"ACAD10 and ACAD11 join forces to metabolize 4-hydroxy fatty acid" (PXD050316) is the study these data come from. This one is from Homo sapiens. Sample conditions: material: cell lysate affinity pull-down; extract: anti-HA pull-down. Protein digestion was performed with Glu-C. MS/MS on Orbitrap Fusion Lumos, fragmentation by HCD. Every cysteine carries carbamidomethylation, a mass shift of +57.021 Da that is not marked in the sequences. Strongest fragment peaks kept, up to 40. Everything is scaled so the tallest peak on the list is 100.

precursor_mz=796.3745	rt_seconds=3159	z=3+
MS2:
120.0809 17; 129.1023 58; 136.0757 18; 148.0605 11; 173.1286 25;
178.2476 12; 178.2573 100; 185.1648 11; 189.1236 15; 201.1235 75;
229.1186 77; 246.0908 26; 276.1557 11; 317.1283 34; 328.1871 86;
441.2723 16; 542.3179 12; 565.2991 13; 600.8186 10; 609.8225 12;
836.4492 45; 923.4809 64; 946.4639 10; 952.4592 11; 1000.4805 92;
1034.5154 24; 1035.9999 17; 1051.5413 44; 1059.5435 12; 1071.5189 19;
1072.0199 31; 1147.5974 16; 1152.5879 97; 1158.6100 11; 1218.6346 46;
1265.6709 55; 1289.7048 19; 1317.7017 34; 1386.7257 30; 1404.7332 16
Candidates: {"MNAAPGVDLTQLLNNMRSQYE, carrying a sodium ion in place of a proton (+21.982 Da) at an undetermined site": "40%"}
Neutral mass: 2386.102 Da
Marked peaks: 136.0757 = imm(Y); 148.0605 = y(1); 246.0908 = b(2); 317.1283 = b(3); 1000.4805 = y(17)++; 1035.9999 = y(18)++; 1071.5189 = y(19)++; 1072.0199 = y(19)++ iso1